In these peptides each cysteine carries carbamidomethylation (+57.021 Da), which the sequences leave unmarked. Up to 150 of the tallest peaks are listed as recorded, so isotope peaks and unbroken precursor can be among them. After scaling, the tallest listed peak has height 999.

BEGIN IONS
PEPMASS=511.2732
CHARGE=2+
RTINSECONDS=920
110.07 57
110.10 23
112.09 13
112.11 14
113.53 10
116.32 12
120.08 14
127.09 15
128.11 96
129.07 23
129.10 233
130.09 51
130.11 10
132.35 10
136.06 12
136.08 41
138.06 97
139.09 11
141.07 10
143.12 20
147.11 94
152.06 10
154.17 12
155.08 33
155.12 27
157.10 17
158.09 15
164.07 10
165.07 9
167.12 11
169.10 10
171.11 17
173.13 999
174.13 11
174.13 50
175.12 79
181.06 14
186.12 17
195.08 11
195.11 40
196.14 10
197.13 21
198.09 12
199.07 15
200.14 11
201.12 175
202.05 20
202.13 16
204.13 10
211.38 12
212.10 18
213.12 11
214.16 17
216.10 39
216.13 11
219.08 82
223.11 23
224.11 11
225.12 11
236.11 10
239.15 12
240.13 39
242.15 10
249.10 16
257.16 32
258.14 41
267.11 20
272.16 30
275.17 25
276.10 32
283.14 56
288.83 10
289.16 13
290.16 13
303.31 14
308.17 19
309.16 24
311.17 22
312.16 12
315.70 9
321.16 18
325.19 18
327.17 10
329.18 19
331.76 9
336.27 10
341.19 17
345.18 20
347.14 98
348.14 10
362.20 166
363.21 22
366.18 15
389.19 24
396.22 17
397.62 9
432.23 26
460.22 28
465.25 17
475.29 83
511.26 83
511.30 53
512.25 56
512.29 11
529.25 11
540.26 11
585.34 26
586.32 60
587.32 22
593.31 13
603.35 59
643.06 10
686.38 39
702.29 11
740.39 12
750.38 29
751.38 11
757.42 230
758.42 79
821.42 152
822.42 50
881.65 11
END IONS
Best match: TVAM[Oxidation]QISQK, almost certain, 99%
Intensity explained: 66%
Backbone bonds with an ion: 7 of 8
Source protein: Aldehyde dehydrogenase, cytosolic 1 (Aldh1a7, O35945)
Location: 491-499
Observed mass: 1020.532 Da
Order taken from the database: T1-V2
Fragment annotation:
y(1)-H2O+: 129.10
y(1)-NH3+: 130.09
y(1)-H2O+ isotope: 130.11
VA-CO internal: 143.12
y(1)+: 147.11
VA internal: 171.11
a(2)+: 173.13
a(2)+ isotope: 174.13
SQ-H2O internal: 198.09
b(2)+: 201.12
b(2)+ isotope: 202.13
QI-CO internal: 214.16
SQ internal: 216.10
AM[Oxidation] internal: 219.08
QI internal: 242.15
y(2)-H2O+: 257.16
y(2)-NH3+: 258.14
b(3)+: 272.16
y(2)+: 275.17
M[Oxidation]Q internal: 276.10
QIS-H2O internal: 311.17
QIS internal: 329.18
y(3)-NH3+: 345.18
AM[Oxidation]Q internal: 347.14
AM[Oxidation]Q internal isotope: 348.14
y(3)+: 362.20
y(3)+ isotope: 363.21
M[Oxidation]QI internal: 389.19
AM[Oxidation]QI internal: 460.22
y(4)+: 475.29
b(5)-H2O+: 529.25
y(5)-H2O+: 585.34
y(5)-NH3+: 586.32
y(5)-NH3+ isotope: 587.32
y(5)+: 603.35
y(6)-CH4SO+: 686.38
y(6)+: 750.38
y(6)+ isotope: 751.38
y(7)-CH4SO+: 757.42
y(7)-CH4SO+ isotope: 758.42
y(7)+: 821.42
y(7)+ isotope: 822.42

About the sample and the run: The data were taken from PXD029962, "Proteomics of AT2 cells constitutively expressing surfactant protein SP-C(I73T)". Biological source: Mus musculus. Sample details: strain: C57BL/6J; material: isolated lung alveolar type 2 cells; genotype: Sftpc I73T knock-in with Emc3 deletion in AT2 cells (I73T/CreERT;Emc3 flox/flox). For digestion, trypsin was used. Tandem mass spectra were obtained on Q Exactive HF by means of HCD fragmentation.